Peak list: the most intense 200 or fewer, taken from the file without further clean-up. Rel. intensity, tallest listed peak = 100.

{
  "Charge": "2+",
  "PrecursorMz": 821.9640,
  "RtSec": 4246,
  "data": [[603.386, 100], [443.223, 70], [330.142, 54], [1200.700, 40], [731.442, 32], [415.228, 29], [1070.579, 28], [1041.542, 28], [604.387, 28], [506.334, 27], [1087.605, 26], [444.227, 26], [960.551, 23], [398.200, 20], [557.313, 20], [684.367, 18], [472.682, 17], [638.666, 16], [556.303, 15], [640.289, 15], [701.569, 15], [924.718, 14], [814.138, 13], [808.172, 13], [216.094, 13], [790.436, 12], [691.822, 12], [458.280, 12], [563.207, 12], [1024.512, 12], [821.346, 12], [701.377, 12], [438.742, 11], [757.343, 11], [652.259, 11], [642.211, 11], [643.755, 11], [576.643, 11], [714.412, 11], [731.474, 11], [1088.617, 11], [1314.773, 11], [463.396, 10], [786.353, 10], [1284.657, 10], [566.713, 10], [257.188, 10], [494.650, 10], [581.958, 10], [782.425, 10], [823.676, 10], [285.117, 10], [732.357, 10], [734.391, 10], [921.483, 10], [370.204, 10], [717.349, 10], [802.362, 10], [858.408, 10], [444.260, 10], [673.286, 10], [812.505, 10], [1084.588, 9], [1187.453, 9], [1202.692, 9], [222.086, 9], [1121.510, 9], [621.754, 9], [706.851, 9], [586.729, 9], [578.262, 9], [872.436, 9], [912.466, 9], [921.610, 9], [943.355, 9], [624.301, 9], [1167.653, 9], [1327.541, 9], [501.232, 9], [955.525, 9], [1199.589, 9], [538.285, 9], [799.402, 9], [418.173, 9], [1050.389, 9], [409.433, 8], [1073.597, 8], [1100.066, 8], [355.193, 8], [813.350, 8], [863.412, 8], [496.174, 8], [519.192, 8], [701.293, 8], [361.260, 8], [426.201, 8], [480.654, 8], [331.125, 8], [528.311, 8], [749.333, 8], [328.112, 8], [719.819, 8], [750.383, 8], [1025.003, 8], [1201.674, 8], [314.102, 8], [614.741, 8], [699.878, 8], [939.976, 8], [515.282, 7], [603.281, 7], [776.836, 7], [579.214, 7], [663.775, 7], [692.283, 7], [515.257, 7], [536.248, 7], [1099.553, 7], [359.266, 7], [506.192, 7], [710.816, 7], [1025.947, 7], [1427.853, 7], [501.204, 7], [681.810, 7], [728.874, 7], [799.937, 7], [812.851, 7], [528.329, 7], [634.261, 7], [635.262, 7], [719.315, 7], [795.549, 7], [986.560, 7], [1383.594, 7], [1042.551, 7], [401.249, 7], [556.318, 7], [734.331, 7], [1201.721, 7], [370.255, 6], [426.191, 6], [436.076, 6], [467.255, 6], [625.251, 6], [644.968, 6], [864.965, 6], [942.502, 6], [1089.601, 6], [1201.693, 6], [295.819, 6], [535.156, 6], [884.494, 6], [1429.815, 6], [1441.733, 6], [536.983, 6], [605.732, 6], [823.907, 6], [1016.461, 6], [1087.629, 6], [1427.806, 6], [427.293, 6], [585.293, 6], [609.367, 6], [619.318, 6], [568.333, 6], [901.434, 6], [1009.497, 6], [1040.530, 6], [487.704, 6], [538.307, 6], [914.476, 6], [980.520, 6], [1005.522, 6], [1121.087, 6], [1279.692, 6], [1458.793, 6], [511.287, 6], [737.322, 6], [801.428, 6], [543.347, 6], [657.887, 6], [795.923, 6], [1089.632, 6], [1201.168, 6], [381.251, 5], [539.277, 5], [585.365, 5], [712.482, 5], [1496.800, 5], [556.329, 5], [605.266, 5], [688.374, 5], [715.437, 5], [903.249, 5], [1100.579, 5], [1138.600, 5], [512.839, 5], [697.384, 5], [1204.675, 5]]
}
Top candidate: (cam)-TGNILQDLQPFLVK (prob. 70%)
Measured neutral mass: 1641.913 Da
Assignments: 603.386 y5 | 443.223 b4 | 330.142 b3 | 1200.700 y10 | 731.442 y6 | 415.228 a4 | 1070.579 y9-NH3 | 604.387 y5 iso1 | 506.334 y4 | 1087.605 y9 | 444.227 b4 iso1 | 684.367 b6 | 556.303 b5 | 216.094 b2 | 714.412 y12 2+ | 1088.617 y9 iso1 | 1284.657 b11 | 1202.692 y10 iso2 | 912.466 b8 | 799.402 b7 | 426.201 b4-NH3 | 528.311 a5 | 359.266 y3 | 1201.693 y10 iso1 | 1427.806 y12 | 1040.530 b9 | 538.307 b5-H2O | 539.277 b5-NH3 | 1496.800 b13

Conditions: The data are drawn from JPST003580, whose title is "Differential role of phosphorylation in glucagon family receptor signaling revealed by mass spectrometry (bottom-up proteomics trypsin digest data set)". Organism: Homo sapiens. Experimental condition: strain: FreeStyle 293-F; material: cells; treatment: biotinylated GCGR antagonist; dose: 1 µM; time: 10 min. Protease used: trypsin.